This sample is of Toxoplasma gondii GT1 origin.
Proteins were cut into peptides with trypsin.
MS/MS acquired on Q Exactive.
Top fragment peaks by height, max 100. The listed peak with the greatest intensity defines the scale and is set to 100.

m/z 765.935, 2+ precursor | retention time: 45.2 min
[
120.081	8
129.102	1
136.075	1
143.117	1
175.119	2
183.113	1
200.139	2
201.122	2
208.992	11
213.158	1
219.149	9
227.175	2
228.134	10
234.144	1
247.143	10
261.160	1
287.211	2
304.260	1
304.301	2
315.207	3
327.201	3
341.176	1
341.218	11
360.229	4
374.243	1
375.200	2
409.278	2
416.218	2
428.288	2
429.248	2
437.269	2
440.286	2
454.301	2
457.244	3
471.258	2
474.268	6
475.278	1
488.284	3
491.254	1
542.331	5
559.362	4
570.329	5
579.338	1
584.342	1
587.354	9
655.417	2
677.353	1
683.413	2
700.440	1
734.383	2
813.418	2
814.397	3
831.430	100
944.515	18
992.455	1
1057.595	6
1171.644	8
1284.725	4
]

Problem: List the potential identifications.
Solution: FVLNLIPGSVSATGR
Reliability: 99%

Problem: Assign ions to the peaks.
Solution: Imm-F (120.081), y(1) (175.119), LN-CO internal (200.139), VL internal (213.158), a(2) (219.149), LI internal (227.175), LN internal (228.134), b(2) (247.143), VLN internal (327.201), LNL internal (341.218), b(3) (360.229), y(9)(2+) (416.218), VLNL internal (440.286), LNLI internal (454.301), b(4)-NH3 (457.244), b(4) (474.268), y(5) (491.254), a(5) (559.362), b(5)-NH3 (570.329), b(5) (587.354), y(7) (677.353), b(6)-NH3 (683.413), b(6) (700.440), y(8) (734.383), y(9)-H2O (813.418), y(9)-NH3 (814.397), y(9) (831.430), y(10) (944.515), y(11) (1057.595), y(12) (1171.644), y(13) (1284.725)